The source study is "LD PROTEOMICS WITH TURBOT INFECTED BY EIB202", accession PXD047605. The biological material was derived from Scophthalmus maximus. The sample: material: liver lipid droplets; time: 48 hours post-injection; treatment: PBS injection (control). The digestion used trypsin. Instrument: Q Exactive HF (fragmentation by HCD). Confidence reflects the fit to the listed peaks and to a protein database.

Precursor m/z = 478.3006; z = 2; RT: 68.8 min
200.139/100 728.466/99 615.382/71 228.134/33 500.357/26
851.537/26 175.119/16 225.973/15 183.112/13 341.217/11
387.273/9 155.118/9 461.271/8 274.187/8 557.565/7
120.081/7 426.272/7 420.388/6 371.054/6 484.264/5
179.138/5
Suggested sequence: NLLDILVR (0.99)
Modified residues: none; Mass error: +0.5 ppm; Share of listed intensity explained: 76%; Bonds covered: 6 of 7; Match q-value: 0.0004
Peaks accounted for: 200.139 is a2+ | 728.466 is y6+ | 615.382 is y5+ | 228.134 is b2+ | 500.357 is y4+ | 175.119 is y1+ | 341.217 is b3+ | 387.273 is y3+ | 274.187 is y2+